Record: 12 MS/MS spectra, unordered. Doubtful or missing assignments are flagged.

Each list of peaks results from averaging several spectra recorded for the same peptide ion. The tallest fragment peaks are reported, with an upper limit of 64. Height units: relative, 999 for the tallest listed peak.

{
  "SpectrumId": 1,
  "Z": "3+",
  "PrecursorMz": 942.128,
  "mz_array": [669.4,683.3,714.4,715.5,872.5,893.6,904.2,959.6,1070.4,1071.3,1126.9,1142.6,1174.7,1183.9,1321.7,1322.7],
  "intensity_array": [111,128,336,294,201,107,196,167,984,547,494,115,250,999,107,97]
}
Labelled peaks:
y6	714.4
y8	872.5
y9	959.6
y11	1174.7
y12	1321.7
y18^2+	1070.4
y19^2+	1126.9
y20^2+	1183.9
b7-NH3	669.4
y12 isotope	1322.7
Match: ADNSANLNQYLLWFSQSGTPHVSFK (prob. 90%)
Calculated monoisotopic mass: 2823.3616 Da

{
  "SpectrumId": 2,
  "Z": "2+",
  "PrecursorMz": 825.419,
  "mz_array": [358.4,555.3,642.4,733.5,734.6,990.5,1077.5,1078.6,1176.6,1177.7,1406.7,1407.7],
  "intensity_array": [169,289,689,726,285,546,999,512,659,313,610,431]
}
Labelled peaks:
y3	358.4
y6	733.5
y9	990.5
y10	1077.5
y11	1176.6
b14	1406.7
b6-H2O	555.3
b7-H2O	642.4
y6 isotope	734.6
y10 isotope	1078.6
y11 isotope	1177.7
b14 isotope	1407.7
Match: MAASIVSAVSNFNNPK (prob. 90%)
Calculated monoisotopic mass: 1648.8243 Da

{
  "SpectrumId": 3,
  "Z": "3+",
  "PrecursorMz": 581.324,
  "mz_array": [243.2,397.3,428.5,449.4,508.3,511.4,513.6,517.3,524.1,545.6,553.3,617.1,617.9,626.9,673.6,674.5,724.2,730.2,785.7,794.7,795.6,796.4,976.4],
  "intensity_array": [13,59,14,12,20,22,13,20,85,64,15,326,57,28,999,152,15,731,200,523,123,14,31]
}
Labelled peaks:
y4	517.3
y10^2+	617.1
y11^2+	673.6
y12^2+	730.2
y13^2+	794.7
b4	397.3
y13-H2O^2+	785.7
y13-H2O^3+	524.1
Match: GPEIITEEVKEEIKK (prob. 90%)
Calculated monoisotopic mass: 1740.9509 Da

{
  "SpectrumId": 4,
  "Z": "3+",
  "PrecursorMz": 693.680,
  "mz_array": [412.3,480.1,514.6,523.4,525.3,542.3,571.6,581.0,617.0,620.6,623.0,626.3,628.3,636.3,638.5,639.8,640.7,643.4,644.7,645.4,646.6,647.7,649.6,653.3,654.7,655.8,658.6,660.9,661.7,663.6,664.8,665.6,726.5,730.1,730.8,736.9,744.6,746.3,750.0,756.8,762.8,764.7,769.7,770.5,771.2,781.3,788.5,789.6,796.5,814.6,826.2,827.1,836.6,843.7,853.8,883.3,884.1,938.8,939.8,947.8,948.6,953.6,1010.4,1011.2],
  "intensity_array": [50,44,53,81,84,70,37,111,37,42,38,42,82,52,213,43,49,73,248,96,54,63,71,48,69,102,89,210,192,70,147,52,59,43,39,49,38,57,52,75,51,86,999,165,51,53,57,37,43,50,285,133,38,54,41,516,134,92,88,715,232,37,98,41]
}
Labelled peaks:
y7	788.5
y9^2+	523.4
y10^2+	581.0
y11^2+	638.5
y13^2+	769.7
y14^2+	826.2
y15^2+	883.3
y16^2+	947.8
b5	542.3
b5-NH3	525.3
y7 isotope	789.6
Match: ANENLYVDDEKDTNVLVK (prob. 90%)
Calculated monoisotopic mass: 2078.0168 Da

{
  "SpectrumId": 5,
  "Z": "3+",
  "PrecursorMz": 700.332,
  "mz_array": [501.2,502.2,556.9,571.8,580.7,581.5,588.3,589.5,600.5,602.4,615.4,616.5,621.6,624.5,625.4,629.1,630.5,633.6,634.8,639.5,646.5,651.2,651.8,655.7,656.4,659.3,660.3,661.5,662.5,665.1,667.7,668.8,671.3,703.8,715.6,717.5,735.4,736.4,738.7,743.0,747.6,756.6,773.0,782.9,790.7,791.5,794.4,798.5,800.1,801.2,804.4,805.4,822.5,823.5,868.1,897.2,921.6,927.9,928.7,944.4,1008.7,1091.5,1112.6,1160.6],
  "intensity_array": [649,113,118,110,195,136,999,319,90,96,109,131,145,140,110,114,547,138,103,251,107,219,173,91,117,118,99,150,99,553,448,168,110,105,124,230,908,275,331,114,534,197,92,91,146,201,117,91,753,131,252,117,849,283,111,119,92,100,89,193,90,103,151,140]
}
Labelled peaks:
y4	501.2
y5	588.3
y6	735.4
y7	822.5
y8	921.6
b9	944.4
b10	1091.5
b12^2+	639.5
b14^2+	756.6
b15^2+	800.1
y7-H2O	804.4
b11-H2O	1160.6
b12-H2O^2+	630.5
b14-H2O^2+	747.6
y4 isotope	502.2
y6 isotope	736.4
y7 isotope	823.5
Match: SFIGHTSDVFSVSFSPDNR (prob. 90%)
Calculated monoisotopic mass: 2097.9756 Da

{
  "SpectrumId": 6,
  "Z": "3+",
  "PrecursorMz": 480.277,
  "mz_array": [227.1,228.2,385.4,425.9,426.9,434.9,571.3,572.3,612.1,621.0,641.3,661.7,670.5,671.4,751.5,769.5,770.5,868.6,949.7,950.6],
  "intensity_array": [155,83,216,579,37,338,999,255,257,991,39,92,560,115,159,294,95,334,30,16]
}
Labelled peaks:
y5	571.3
y11^2+	621.0
b7	769.5
b7^2+	385.4
b8	868.6
b8^2+	434.9
y11-H2O^2+	612.1
y12-H2O^2+	661.7
b7-H2O	751.5
b8-H2O^2+	425.9
b9-H2O	949.7
y6 or y12^2+	670.5
y5 isotope	572.3
b7 isotope	770.5
Match: VVKPDETVVPEVK (prob. 90%)
Calculated monoisotopic mass: 1437.8079 Da

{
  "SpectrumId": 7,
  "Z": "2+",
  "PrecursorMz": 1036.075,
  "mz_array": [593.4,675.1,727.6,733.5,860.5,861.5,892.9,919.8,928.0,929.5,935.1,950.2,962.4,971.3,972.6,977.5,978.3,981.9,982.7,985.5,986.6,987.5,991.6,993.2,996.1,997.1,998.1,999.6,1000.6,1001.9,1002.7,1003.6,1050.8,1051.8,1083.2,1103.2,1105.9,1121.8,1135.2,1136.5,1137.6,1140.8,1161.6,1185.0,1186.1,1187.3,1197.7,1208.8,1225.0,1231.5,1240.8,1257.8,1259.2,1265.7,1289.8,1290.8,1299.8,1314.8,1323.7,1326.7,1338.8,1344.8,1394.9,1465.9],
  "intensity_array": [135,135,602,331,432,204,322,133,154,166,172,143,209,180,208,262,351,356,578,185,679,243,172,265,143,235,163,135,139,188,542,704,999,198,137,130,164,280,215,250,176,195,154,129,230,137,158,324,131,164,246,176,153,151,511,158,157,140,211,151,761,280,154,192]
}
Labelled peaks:
y7	727.6
y10	1050.8
y11	1121.8
y12	1208.8
y13	1323.7
y14	1394.9
y15	1465.9
y15^2+	733.5
b14	1344.8
b11-H2O	1003.6
b14-H2O	1326.7
y10 isotope	1051.8
Match: NFVSGTAADSAPIIPISAVLK (prob. 90%)
Calculated monoisotopic mass: 2070.1361 Da

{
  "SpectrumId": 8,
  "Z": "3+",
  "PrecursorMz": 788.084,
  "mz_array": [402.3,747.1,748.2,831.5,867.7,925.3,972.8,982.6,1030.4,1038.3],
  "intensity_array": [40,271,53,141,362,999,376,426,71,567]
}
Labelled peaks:
y7	831.5
y13^2+	747.1
y15^2+	867.7
y16^2+	925.3
y18^2+	1038.3
Match: SSLIIDIKPYGENTDLDEVLK (prob. 90%)
Calculated monoisotopic mass: 2361.2315 Da

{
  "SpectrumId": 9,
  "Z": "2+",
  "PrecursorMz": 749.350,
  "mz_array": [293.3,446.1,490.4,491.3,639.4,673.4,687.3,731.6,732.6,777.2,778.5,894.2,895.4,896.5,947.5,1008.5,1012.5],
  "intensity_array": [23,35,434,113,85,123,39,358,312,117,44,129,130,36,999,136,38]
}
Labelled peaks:
y4	490.4
y8	947.5
b2	293.3
b7	894.2
b8	1008.5
b6-H2O	777.2
y4 isotope	491.3
Match: EYEEPFVNPVM(ox)K (prob. 90%)
Calculated monoisotopic mass: 1496.6857 Da

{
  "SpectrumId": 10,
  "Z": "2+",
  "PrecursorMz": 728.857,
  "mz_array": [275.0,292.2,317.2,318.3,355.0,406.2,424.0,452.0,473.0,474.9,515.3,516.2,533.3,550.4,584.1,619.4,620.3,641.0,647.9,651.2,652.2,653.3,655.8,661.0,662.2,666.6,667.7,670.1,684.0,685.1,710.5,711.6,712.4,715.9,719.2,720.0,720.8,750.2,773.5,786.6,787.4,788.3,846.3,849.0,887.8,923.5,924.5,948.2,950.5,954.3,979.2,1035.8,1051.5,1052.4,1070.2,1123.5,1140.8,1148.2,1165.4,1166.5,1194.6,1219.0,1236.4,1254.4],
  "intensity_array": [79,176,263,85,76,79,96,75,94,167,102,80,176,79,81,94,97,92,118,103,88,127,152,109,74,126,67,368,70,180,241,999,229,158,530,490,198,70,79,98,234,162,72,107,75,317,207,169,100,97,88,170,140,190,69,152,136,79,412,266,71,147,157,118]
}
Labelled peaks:
y3	317.2
y7	787.4
y8	950.5
y9	1051.5
y10	1165.4
b2	292.2
b3	406.2
b5	670.1
b2-NH3	275.0
b5-NH3	653.3
b9-NH3	1123.5
y10 isotope	1166.5
Match: YQNTYNNEILGK (prob. 90%)
Calculated monoisotopic mass: 1455.6994 Da

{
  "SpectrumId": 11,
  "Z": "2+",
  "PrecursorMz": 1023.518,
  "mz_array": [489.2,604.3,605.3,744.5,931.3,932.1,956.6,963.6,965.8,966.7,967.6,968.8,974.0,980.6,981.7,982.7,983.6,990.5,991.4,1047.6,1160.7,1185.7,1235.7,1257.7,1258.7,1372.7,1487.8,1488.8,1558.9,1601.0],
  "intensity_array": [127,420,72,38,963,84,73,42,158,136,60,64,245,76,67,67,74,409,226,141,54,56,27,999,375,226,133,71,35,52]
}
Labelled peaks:
y9	1047.6
y10	1160.7
y11	1257.7
y12	1372.7
y13	1487.8
y13^2+	744.5
y14	1601.0
y16^2+	931.3
b10	1185.7
y11 isotope	1258.7
y13 isotope	1488.8
Match: NAPYIDDPLWGSVVTDKR (prob. 99%)
Calculated monoisotopic mass: 2045.0218 Da

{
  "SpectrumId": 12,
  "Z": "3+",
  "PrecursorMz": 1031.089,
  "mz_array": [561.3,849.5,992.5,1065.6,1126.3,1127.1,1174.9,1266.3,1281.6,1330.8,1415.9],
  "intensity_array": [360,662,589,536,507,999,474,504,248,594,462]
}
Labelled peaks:
y5	561.3
y11	1281.6
b7	849.5
b21^2+	1266.3
b22^2+	1330.8
b24^2+	1415.9
Match: HVEQNIQEDDNDEEDDDDIDFEGLSR (prob. 60%) or something unlisted (prob. 40%)

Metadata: The sample derives from Plasmodium falciparum. Fragmentation method: CID. Fragment m/z values are accurate only to about 0.5.